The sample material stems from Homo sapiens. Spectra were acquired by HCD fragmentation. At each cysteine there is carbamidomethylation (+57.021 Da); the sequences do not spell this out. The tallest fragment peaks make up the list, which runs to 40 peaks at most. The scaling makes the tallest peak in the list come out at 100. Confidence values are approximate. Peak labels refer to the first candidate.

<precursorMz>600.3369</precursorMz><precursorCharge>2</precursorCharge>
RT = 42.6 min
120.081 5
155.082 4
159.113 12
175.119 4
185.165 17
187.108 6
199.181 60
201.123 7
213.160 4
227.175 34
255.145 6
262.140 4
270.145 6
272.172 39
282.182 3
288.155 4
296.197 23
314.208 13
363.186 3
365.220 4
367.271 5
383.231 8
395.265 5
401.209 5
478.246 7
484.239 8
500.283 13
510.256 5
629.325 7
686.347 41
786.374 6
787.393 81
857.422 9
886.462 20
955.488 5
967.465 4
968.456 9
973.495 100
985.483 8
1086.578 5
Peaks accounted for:
  159.113 int SV-28
  175.119 y1
  187.108 int SV
  199.181 a2
  201.123 int LS
  227.175 b2
  255.145 y2-17
  270.145 int SVT-18
  272.172 y2
  288.155 int SVT
  296.197 b3-18
  314.208 b3
  395.265 b4-18
  478.246 y9-18^2
  500.283 y4
  629.325 y5
  686.347 y6
  787.393 y7
  886.462 y8
  955.488 y9-18
  973.495 y9
  1086.578 y10
Proposed peptide: LLSVTGEVEPR
Probability correct: 99%
Theoretical neutral mass: 1198.6558 Da | Precursor error: +2.9 ppm | Residues the ladder does not order: V8-E9